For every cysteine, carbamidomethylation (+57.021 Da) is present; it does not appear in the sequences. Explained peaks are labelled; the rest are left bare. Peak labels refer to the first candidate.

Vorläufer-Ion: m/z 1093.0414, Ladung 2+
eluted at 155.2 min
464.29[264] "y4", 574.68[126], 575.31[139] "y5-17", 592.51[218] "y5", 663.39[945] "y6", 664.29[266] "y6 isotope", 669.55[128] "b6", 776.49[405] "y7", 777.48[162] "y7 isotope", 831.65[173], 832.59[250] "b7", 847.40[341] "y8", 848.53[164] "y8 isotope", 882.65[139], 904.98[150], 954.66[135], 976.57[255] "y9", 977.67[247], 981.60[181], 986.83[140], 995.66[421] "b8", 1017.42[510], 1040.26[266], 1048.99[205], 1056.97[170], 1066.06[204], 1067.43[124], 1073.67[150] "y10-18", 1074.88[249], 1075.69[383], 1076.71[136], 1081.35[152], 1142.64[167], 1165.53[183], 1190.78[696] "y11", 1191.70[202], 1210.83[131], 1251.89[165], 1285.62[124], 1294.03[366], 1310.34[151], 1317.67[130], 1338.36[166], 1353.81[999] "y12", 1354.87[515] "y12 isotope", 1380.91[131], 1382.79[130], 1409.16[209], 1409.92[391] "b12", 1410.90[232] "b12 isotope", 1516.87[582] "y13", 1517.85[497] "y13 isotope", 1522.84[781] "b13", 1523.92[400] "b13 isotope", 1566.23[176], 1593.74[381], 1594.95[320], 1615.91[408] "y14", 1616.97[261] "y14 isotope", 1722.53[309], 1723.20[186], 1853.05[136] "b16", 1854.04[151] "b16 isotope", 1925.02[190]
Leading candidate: IVDEIVYYVDEAIAQMADK
Est. probability: 0.99
Mods: none | Elemental formula: C98H153N21O33S | Share of listed intensity explained: 57% | Bond coverage: 11 of 18 | Neutral mass: 2184.068 Da | Residues the ladder does not order: I1-I5, V9-D10, A17-K19

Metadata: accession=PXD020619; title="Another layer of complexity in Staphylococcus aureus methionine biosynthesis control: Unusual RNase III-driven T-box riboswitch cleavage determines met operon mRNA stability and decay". The sample under study is from Staphylococcus aureus subsp. aureus str. Newman. Sample details: strain: Newman; material: cells; medium: chemically defined medium without methionine; treatment: methionine addition after methionine deprivation; dose: 10 mM methionine; time: 240 min after methionine addition; method: Orbitrap Elite, label-free. Proteolysis was carried out with trypsin. Which fragmentation method? CID. Fragment masses are of low resolution, good to about 0.5 m/z.